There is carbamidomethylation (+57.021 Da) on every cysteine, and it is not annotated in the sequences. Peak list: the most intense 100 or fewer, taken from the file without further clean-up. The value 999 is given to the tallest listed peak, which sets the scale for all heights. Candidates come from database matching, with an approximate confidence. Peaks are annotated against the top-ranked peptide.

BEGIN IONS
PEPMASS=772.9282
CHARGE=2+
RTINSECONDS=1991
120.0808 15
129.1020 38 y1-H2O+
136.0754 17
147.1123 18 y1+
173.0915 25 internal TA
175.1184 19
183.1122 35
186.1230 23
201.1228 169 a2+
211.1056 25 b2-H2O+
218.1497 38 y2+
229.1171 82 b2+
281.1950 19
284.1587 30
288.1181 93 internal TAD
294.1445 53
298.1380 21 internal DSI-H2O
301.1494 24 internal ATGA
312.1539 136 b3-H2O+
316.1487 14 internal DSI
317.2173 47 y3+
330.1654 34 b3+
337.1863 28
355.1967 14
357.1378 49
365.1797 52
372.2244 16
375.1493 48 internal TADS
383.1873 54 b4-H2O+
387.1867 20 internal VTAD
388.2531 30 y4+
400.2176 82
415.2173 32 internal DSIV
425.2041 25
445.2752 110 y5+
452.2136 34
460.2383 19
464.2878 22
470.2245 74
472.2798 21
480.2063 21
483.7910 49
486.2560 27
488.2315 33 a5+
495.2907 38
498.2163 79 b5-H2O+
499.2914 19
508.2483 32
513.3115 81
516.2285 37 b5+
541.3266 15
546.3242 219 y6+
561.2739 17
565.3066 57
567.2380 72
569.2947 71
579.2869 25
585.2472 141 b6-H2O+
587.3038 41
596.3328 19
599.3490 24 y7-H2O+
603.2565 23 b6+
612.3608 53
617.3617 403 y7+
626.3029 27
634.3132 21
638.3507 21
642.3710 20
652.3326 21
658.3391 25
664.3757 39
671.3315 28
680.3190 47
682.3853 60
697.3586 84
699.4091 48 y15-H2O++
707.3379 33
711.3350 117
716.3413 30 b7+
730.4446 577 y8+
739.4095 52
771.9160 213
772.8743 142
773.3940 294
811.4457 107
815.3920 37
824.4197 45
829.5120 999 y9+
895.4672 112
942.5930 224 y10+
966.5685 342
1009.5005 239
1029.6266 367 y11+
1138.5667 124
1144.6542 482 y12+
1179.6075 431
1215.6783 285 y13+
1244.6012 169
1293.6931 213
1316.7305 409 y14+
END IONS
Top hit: EVTADSIVIATGAVAK (confidence 99%)
Elemental formula: C67H117N17O24
Monoisotopic mass: 1543.8457 Da
Precursor mass error: -2.5 ppm
Intensity explained: 56%
Bond coverage: 14 of 15
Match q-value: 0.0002
Source protein: Thioredoxin reductase (PPAR00522_LOCUS14287, A0A7S0V3V0)
Neutral mass: 1543.842 Da
Order taken from the database: E1-V2

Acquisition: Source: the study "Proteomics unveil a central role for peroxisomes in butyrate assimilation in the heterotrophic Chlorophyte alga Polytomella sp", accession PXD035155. Sample: Polytomella sp. SAG 198.80. Sample details: strain: SAG 198.80; material: cells; medium: HBP medium with butyrate (1 gC/L); time: exponential growth phase. Proteolysis was carried out with trypsin. MS used: Q Exactive HF.